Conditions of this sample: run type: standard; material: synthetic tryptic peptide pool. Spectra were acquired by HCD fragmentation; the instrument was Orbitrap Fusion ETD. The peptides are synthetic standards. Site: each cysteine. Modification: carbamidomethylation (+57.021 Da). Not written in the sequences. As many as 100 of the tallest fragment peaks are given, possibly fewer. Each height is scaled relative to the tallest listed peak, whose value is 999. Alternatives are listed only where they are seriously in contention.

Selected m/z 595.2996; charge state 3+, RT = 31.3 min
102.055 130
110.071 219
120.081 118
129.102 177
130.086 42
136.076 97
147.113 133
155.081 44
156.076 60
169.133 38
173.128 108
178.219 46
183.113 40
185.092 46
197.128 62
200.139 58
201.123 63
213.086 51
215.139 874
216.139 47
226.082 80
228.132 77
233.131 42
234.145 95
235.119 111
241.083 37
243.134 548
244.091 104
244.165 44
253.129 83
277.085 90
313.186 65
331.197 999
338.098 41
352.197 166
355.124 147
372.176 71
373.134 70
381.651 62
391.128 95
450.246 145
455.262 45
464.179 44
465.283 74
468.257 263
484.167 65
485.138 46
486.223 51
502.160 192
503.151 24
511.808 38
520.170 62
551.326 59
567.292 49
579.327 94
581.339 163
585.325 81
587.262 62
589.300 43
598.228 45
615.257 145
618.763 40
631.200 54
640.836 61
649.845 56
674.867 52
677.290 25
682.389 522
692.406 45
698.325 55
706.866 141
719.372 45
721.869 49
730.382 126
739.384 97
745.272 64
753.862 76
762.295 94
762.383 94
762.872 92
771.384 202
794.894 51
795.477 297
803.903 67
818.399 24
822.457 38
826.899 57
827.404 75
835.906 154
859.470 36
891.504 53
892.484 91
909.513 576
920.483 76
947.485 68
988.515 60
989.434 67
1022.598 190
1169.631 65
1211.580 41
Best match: LEENEM(+15.99)INLTLHPSK [very strong]
Formula: C76H126N20O27S; Calculated mass: 1782.8822 Da; Share of listed intensity explained: 78%; Bonds covered: 14 of 14; Measured neutral mass: 1782.877 Da
Interpreted peaks: 102.055 [imm(E)], 110.071 [imm(H)], 129.102 [y1-H2O], 130.086 [y1-NH3], 147.113 [y1], 185.092 [internal-PS], 200.139 [internal-IN-CO], 215.139 [a2], 216.139 [y2-H2O], 226.082 [internal-EN-H2O], 228.132 [internal-IN], 234.145 [y2], 235.119 [internal-HP], 243.134 [b2], 244.091 [internal-EN], 277.085 [internal-EM(+15.99)], 313.186 [y3-H2O], 331.197 [y3], 352.197 [internal-TLH], 355.124 [internal-EEN-H2O], 372.176 [b3], 373.134 [internal-EEN], 391.128 [internal-NEM(+15.99)], 450.246 [y4-H2O], 455.262 [y8²⁺], 465.283 [internal-LTLH], 468.257 [y4], 486.223 [b4], 511.808 [y9²⁺], 520.170 [internal-ENEM(+15.99)], 581.339 [y5], 585.325 [y10²⁺], 587.262 [a5], 589.300 [prec-H2O³⁺], 598.228 [b5-NH3], 615.257 [b5], 640.836 [y11-H2O²⁺], 649.845 [y11²⁺], 674.867 [y12-CH4SO²⁺], 682.389 [y6], 706.866 [y12²⁺], 739.384 [y13-CH4SO²⁺], 745.272 [b6-NH3], 762.295 [b6], 762.383 [y13-H2O²⁺], 762.872 [y13-NH3²⁺], 771.384 [y13²⁺], 795.477 [y7], 803.903 [y14-CH4SO²⁺], 826.899 [y14-H2O²⁺], 827.404 [y14-H2O²⁺ isotope], 835.906 [y14²⁺], 891.504 [y8-H2O], 892.484 [y8-NH3], 909.513 [y8], 989.434 [b8], 1022.598 [y9], 1169.631 [y10]